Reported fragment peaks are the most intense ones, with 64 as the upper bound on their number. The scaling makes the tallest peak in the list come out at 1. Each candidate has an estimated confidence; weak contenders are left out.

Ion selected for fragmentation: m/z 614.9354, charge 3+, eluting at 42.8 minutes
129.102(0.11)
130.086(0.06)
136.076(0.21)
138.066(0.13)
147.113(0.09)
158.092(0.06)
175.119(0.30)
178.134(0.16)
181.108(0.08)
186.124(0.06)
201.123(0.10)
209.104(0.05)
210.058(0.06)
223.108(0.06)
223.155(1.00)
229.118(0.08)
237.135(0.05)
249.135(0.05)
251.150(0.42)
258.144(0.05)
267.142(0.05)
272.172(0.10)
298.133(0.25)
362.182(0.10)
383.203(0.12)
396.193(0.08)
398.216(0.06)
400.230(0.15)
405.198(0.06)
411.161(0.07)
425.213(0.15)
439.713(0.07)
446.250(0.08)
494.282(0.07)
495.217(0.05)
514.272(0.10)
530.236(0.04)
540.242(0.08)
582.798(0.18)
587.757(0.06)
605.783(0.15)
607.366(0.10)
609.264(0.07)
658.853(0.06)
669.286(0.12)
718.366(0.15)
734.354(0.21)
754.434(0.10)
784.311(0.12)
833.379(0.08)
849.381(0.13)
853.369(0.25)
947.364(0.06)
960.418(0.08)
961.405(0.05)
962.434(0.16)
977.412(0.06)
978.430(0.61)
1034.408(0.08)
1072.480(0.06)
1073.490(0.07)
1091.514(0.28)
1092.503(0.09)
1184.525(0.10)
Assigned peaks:
ion	m/z
imm(Y)	136.076
y1-NH3	158.092
y1	175.119
a2	181.108
b2	209.104
b5++	298.133
b7-H2O++	396.193
b7++	405.198
y3	425.213
b8-H2O++	439.713
y4	540.242
b10++	587.757
prec-NH3+++	609.264
y5	669.286
y6	784.311
y14++	853.369
y8	1034.408
Assignment: HADRDITSYDEDSYR [99%]
Calculated monoisotopic mass: 1841.7816 Da; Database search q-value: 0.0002; Source protein: Aggrecan core protein (CELE_T23E7.2, H2KZS2); Location: 603-617

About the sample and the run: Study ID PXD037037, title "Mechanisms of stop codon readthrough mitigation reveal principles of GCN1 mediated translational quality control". Species in the dataset: Caenorhabditis elegans and Homo sapiens. Enzyme used for proteolysis: trypsin. For these measurements the instrument was Q Exactive HF and fragmentation was done by HCD.